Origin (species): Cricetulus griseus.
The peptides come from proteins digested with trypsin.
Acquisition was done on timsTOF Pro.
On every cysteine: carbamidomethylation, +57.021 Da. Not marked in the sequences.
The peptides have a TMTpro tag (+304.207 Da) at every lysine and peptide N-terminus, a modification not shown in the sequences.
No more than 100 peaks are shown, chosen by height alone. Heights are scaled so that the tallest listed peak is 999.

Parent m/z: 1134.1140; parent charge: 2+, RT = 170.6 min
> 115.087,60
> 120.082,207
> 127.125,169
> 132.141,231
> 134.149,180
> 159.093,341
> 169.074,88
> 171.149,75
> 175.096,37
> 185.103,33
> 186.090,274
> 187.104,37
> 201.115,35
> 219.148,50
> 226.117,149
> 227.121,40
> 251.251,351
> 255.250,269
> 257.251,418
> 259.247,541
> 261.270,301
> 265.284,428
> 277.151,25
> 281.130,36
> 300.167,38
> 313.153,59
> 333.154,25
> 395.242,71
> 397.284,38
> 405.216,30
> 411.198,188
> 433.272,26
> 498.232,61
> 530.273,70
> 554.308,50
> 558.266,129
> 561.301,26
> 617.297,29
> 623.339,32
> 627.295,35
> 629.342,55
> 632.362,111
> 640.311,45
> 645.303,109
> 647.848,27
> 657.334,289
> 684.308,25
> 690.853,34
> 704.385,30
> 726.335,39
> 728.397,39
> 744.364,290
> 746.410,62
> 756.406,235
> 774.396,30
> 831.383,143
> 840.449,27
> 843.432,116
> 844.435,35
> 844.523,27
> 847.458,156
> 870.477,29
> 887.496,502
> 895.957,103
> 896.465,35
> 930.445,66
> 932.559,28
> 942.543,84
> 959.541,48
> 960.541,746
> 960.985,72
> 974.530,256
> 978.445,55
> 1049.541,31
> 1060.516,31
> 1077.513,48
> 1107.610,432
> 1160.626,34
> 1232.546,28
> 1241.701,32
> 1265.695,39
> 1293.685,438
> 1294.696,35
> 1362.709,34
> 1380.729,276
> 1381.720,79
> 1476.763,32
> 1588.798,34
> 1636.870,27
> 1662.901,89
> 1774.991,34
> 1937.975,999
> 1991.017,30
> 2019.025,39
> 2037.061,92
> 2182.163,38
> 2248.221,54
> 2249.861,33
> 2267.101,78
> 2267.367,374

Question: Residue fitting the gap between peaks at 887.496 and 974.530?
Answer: A difference of 87.034 is observed; it matches serine (S), residue mass 87.032.

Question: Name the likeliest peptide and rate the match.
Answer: QQANTIFWSPQGQFVVL [firm]

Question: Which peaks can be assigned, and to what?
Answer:
immonium F: 120.08
reporter ion: 127.13
reporter ion: 132.14
reporter ion: 134.15
immonium W: 159.09
int(PQ): 226.12
int(PQ) isotope: 227.12
int(GQF): 333.15
int(PQGQ): 411.20
b1: 433.27
int(PQGQF): 558.27
b3: 632.36
int(PQGQFV): 657.33
b4-H2O: 728.40
b4: 746.41
b5: 847.46
y8-NH3: 870.48
y8: 887.50
b6: 960.54
y9: 974.53
b7: 1107.61
a8: 1265.70
b8: 1293.69
b8 isotope: 1294.70
b9-H2O: 1362.71
b9: 1380.73
b11-NH3: 1588.80
b14: 1937.98
b15-H2O: 2019.03
b15: 2037.06

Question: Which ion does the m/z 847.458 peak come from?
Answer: The m/z 847.458 peak is b5, meaning the first 5 residues (QQANT), charge 1+.